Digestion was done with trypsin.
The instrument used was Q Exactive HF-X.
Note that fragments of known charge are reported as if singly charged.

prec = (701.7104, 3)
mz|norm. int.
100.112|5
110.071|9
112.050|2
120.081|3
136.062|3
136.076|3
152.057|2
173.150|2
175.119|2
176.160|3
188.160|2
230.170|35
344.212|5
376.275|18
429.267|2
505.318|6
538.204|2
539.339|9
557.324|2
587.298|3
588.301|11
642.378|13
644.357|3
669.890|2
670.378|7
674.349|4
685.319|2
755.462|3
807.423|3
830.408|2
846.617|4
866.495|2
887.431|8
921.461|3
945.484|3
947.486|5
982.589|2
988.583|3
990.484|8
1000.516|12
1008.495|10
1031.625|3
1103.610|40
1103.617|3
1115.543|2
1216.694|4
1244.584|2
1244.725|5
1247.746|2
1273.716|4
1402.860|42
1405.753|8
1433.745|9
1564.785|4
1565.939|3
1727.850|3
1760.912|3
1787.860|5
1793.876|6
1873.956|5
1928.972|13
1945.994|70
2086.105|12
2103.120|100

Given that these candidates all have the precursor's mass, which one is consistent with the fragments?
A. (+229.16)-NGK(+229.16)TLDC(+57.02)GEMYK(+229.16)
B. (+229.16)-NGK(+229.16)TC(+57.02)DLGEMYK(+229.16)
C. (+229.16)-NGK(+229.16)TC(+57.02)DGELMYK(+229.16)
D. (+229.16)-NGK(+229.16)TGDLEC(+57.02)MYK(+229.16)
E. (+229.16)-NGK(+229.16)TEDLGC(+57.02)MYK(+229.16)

E: (+229.16)-NGK(+229.16)TEDLGC(+57.02)MYK(+229.16). The counts of b and y ions that match are 8 for A, 8 for B, 8 for C, 10 for D and 16 for E.

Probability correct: 99%
Peak annotations:
376.28: y1
539.34: y2
670.38: y3
830.41: y4
887.43: y5
1000.52: y6
1115.54: y7
1244.58: y8
344.21: b1
988.58: b5
1103.61: b6
1216.69: b7
1273.72: b8
1433.75: b9
1564.79: b10
1727.85: b11
1405.75: a9
2103.12: precursor
136.08: immonium Y
230.17: cleaved tag